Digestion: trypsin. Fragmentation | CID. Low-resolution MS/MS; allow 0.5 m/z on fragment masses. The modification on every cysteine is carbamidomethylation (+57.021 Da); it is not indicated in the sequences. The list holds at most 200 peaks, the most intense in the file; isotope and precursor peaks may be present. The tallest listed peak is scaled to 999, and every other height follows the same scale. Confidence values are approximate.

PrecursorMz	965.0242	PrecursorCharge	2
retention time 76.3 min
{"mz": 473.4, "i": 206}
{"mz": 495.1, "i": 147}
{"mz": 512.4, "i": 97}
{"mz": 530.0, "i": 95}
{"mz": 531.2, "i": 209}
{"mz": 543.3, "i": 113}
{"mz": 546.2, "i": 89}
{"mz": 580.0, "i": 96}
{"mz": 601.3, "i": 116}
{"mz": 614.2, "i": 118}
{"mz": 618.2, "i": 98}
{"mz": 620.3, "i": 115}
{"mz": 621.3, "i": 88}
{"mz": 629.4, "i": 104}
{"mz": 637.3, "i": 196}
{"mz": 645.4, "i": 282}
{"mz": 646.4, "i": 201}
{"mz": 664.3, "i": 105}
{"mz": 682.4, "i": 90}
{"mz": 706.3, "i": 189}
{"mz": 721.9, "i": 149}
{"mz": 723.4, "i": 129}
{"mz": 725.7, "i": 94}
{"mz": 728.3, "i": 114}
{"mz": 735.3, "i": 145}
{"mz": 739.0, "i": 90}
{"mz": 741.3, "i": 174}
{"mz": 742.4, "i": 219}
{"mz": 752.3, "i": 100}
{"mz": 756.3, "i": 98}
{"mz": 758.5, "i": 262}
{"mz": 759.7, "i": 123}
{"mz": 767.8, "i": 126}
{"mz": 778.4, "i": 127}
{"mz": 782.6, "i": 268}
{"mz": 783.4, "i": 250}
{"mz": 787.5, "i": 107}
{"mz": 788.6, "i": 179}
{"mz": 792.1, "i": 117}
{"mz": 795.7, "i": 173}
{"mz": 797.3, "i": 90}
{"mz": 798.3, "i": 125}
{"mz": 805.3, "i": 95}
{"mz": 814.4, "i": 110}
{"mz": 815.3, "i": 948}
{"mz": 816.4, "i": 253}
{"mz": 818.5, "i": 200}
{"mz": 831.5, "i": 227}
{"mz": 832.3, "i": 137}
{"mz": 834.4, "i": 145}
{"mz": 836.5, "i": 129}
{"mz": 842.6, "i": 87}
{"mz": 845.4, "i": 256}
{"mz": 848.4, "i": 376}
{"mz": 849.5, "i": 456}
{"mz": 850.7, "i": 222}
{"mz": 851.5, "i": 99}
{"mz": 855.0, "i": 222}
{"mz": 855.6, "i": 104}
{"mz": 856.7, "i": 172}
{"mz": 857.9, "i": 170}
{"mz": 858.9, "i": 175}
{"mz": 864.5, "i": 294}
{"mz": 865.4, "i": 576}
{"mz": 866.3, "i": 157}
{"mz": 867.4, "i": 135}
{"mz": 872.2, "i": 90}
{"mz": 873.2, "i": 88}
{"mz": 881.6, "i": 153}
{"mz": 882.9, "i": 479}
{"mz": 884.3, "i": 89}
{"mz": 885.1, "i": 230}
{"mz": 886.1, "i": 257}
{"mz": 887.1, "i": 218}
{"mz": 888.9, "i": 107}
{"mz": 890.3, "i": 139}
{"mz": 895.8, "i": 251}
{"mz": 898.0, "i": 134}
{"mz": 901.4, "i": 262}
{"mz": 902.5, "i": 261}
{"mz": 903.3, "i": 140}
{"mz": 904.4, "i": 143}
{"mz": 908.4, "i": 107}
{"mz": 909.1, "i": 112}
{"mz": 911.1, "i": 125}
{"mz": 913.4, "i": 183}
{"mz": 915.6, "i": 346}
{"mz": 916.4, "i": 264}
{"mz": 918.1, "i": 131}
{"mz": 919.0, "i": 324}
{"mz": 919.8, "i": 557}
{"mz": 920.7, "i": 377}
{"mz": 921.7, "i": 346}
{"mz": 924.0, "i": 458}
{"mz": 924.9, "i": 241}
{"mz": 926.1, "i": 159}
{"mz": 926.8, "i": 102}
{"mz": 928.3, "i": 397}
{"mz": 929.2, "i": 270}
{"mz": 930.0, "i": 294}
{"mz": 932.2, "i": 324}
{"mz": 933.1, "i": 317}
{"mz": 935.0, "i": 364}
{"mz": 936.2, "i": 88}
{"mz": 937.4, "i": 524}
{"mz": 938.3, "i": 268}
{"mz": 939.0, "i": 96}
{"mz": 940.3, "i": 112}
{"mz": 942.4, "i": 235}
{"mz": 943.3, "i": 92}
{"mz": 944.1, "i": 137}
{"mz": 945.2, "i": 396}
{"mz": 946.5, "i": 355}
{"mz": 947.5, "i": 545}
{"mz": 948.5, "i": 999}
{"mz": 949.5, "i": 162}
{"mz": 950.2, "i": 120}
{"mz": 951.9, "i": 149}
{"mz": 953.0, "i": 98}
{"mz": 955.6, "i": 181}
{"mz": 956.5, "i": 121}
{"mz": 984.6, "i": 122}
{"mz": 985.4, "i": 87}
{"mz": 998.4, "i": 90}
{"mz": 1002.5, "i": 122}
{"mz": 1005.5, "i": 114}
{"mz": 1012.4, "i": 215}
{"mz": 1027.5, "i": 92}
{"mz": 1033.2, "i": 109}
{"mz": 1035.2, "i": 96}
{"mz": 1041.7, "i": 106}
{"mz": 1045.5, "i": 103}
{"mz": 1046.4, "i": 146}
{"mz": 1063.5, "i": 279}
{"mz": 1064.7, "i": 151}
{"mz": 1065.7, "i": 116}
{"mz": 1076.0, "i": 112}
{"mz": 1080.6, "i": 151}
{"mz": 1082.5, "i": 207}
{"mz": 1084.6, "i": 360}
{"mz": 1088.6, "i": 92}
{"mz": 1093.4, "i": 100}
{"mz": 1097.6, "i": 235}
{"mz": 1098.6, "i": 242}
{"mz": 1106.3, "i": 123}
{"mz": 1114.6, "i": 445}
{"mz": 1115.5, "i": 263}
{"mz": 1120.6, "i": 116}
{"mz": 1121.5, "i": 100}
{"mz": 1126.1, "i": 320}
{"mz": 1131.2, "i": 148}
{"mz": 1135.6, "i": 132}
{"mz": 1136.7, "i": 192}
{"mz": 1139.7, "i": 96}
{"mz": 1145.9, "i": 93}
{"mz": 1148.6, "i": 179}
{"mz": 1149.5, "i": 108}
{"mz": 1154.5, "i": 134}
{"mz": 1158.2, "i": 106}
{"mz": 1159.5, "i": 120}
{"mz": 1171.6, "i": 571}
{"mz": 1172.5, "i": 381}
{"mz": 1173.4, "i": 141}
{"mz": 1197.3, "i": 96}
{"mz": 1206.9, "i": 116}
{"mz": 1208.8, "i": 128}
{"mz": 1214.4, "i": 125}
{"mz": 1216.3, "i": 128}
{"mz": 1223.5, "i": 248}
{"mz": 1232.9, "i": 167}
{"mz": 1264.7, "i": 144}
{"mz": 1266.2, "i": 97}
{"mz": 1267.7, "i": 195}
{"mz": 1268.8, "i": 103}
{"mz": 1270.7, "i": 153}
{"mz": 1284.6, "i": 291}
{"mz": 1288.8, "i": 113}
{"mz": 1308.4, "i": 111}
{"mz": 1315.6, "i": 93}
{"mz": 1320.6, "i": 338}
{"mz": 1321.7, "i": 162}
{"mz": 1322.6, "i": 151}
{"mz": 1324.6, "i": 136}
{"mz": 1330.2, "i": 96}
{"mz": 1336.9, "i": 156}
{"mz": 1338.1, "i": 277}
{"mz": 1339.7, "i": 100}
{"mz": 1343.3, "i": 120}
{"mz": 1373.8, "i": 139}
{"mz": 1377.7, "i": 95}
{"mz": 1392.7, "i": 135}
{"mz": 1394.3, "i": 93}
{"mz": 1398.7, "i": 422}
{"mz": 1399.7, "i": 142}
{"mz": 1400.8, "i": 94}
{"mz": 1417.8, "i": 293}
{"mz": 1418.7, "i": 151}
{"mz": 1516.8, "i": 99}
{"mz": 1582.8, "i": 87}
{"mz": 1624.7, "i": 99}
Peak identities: y5 (531.2) | b7-NH3 or y7-NH3 (741.3) | y8 (815.3) | y8 isotope (816.4) | b8 (845.4) | y9 (928.3) | y9 isotope (929.2) | y10 (1027.5) | y11 (1084.6) | b11 (1114.6) | b11 isotope (1115.5) | y12 (1171.6) | y12 isotope (1172.5) | y13 (1270.7) | b13 (1284.6) | b14 (1398.7) | y14 (1417.8) | y14 isotope (1418.7) | y15 (1516.8) | b16 (1624.7)
Interpretation: ANNLVFVSGVLGLNPETGK (99%)
Modifications: none | Theoretical neutral mass: 1928.0367 Da | Precursor error: -1.5 ppm | Measured neutral mass: 1928.034 Da | Residues the ladder does not order: A1-L4, G12-L13, P15-E16, T17-K19